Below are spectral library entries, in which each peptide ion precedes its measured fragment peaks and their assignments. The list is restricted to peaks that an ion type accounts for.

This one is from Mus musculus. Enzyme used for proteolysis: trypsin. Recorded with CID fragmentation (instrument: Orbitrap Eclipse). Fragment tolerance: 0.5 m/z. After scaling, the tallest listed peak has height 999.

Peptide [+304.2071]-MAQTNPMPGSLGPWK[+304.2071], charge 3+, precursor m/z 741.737
[
367.9 [413] y3²⁺
396.4 [228] y4²⁺
425.9 [87] b5²⁺
451.4 [249] y1
452.8 [123] y5²⁺
474.5 [554] b6²⁺
540.0 [257] b7²⁺
573.3 [670] y8²⁺
617.2 [144] b9²⁺
635.5 [76] b3
637.3 [88] y2
638.4 [43] y2+i
651.5 [206] b10-H2O²⁺
660.6 [93] b10²⁺
687.7 [491] y10²⁺
708.2 [999] b11-H2O²⁺
716.7 [160] b11²⁺
734.5 [411] y3
735.5 [92] y3+i
773.5 [37] y4-H2O
791.5 [898] y4
792.6 [500] y4+i
850.4 [440] b5
851.4 [242] b5+i
886.9 [38] b14²⁺
894.5 [74] y14²⁺
904.6 [97] y5
905.6 [41] y5+i
991.5 [44] y6
1078.5 [935] b7
1079.5 [657] b7+i
1127.8 [53] y8-H2O
1145.6 [386] y8
1146.7 [312] y8+i
1432.6 [86] b11
1489.7 [97] b12
1490.7 [111] b12+i
]
P(correct): 99%

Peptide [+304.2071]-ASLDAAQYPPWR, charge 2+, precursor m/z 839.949
[
348.2 [54] a1
376.2 [130] b1
538.3 [165] y4-NH3
555.3 [294] y4
556.2 [50] y4+i
576.4 [37] b3
691.5 [559] b4
692.5 [47] b4+i
718.4 [89] y5
719.5 [36] y5+i
762.5 [135] b5
831.1 [112] p-H2O²⁺
917.6 [71] y7
961.5 [282] b7
988.5 [999] y8
1096.6 [64] a8
1103.4 [203] y9
1104.3 [36] y9+i
1124.6 [362] b8
1125.5 [51] b8+i
1216.6 [96] y10
1303.6 [243] y11
]
P(correct): 99%